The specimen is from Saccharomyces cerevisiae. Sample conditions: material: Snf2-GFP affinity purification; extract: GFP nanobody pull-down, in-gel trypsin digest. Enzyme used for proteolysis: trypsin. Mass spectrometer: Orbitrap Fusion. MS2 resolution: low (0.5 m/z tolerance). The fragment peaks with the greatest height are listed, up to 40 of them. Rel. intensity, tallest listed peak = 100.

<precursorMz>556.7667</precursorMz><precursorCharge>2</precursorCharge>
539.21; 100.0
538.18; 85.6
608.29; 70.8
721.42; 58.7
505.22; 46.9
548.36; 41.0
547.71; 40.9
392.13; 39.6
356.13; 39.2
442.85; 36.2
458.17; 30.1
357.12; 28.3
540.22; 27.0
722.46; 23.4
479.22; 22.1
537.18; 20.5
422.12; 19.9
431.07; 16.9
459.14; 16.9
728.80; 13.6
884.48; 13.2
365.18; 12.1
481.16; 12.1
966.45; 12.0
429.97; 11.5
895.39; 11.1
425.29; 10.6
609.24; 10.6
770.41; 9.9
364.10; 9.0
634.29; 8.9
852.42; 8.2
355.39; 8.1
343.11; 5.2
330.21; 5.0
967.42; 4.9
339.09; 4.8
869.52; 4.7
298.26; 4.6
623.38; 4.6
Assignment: [Formyl]-EAYIENFAK (probable)
PTMs: formylation on the N-terminus | Chemical formula: C51H73N11O17 | Theoretical neutral mass: 1111.5186 Da | Error: +0.2 ppm | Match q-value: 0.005 | Protein: SWI/SNF global transcription activator complex subunit SWP82 (SWP82, P43554) | Location: 287-295
Peak labels: 364.10 a3; 365.18 y3; 392.13 b3; 442.85 y7^2; 479.22 y4; 505.22 b4; 547.71 prec-18^2; 608.29 y5; 609.24 y5 M+1; 634.29 b5; 721.42 y6; 722.46 y6 M+1; 884.48 y7; 895.39 b7; 966.45 b8; 967.42 b8 M+1